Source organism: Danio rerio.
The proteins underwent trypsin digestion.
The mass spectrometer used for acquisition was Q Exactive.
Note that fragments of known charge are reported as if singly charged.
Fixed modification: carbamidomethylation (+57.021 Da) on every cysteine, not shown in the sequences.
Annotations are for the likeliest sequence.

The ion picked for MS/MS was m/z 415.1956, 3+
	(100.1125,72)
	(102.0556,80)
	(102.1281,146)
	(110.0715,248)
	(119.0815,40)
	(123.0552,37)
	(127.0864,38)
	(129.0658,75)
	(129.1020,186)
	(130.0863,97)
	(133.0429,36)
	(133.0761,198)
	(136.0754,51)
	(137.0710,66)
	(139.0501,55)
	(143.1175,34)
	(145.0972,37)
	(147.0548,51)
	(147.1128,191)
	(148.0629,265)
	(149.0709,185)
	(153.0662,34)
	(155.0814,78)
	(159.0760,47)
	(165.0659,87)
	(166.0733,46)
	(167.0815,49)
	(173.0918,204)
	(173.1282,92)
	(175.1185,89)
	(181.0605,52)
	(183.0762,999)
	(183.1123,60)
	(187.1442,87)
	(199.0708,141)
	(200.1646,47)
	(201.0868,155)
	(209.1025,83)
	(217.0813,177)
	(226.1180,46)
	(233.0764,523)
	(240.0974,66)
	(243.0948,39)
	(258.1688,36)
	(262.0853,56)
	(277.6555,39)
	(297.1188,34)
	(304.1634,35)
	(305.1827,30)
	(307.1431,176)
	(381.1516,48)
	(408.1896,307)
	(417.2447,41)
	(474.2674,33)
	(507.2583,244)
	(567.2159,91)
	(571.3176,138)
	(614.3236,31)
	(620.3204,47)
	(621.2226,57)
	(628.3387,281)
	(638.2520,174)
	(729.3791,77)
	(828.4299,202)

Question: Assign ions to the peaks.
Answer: y1 +K at 147.11, y2 +C at 307.14, y3 +T at 408.19, y4 +V at 507.26, b3 +NEH at 381.15, b5 +GE at 567.22, b6 +A at 638.25, y1-H2O at 129.10, y1-NH3 at 130.09, b6-NH3 at 621.22, imm E at 102.06, imm H at 110.07, imm C(cam) at 133.04

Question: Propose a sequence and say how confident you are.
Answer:
- NEHGEAVVTCK, 99%